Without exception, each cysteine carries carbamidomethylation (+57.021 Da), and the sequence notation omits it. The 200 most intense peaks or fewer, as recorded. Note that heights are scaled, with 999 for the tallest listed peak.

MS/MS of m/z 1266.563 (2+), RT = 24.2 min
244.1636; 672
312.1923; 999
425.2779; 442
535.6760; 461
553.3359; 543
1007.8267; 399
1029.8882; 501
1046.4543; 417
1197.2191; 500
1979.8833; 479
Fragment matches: 244.1636 = y2 +PK | 312.1923 = b3 +TPI | 425.2779 = b4 +I | 553.3359 = b5 +Q
Candidate: TPIIQSEMDNNDQENSTQNEPK
Estimated probability: 60%
Observed mass: 2531.111 Da

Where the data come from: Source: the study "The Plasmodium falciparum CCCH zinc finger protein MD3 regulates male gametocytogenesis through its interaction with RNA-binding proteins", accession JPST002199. Experimental condition: organism: Plasmodium falciparum. Protein cleavage by trypsin. Note that fragmentation was by HCD.